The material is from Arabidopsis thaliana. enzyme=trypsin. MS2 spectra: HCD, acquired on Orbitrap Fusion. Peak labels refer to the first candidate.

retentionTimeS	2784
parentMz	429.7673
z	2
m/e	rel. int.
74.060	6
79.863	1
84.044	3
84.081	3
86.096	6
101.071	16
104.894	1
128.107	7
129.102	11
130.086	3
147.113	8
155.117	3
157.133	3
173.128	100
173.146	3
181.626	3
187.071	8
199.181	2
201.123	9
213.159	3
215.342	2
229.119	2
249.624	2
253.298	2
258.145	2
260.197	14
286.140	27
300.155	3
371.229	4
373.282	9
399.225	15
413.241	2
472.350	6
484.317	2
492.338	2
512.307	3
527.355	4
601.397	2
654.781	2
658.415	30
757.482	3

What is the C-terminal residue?
K (lysine).

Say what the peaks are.
mz,ion
147.11,y1 +K
260.20,y2 +L
373.28,y3 +L
472.35,y4 +V
601.40,y5 +E
658.42,y6 +G
757.48,y7 +V
201.12,b2 +TV
258.15,b3 +G
129.10,y1-H2O
130.09,y1-NH3
74.06,a1
173.13,a2
187.07,internal GE
213.16,internal VL
229.12,internal EV
286.14,internal VGE
399.23,internal GEVL
84.04,immonium E-H2O
84.08,immonium K-NH3
86.10,immonium L/I

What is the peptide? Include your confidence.
TVGEVLLK - 0.99